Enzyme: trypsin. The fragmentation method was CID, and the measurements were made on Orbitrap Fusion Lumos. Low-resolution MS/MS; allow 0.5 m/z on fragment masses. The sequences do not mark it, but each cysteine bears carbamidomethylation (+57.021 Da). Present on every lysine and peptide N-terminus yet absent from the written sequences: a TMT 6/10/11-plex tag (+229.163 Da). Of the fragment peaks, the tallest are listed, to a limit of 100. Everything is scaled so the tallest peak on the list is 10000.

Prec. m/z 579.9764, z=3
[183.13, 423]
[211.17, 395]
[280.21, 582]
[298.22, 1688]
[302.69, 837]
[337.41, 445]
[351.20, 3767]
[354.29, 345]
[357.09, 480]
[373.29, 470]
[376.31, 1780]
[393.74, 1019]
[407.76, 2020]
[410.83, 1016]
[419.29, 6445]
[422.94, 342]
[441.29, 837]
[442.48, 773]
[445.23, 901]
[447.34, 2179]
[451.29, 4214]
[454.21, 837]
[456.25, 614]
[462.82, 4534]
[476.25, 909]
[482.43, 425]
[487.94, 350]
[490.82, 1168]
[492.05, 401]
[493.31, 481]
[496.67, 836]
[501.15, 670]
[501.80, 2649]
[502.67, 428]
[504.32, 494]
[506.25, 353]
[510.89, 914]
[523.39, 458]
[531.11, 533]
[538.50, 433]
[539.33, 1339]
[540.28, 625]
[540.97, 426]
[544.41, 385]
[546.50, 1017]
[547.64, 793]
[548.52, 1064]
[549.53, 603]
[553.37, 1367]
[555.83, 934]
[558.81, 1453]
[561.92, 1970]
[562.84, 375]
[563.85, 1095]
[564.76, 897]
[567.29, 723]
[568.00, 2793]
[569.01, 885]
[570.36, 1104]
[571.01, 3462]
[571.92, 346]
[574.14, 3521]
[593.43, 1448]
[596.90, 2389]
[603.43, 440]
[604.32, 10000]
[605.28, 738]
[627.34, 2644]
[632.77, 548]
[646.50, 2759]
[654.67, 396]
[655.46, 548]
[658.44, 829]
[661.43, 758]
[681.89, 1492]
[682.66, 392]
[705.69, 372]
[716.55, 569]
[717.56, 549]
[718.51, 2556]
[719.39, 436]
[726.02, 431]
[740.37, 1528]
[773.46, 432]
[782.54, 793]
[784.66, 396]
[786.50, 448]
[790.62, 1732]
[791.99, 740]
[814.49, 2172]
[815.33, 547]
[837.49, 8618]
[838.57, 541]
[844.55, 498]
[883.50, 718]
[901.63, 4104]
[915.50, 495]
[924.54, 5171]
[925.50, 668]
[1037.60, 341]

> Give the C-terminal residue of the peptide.
Arginine (R).

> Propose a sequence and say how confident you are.
DMQPLSPISVHER 99%

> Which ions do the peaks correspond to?
604.32: b3, 837.49: y7, 419.29: y7²⁺, 924.54: y8, 462.82: y8²⁺, 451.29: b6²⁺, 901.63: b6, 351.20: b4²⁺, 574.14: parent-H2O³⁺, 568.00: y10²⁺, 627.34: y5, 814.49: b5, 740.37: y6, 558.81: y10-H2O²⁺, 490.82: b7-H2O²⁺, 476.25: b2, 441.29: y3, 782.54: b12²⁺, 605.28: b3 13C, 883.50: b6-H2O, 925.50: y8 13C, 815.33: b5 13C, 838.57: y7 13C, 1037.60: y9

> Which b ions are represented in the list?
b2, b3, b4, b5, b6 and b12.

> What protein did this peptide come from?
Retinoblastoma-like protein 1 (RBL1, P28749), residues 635 to 647.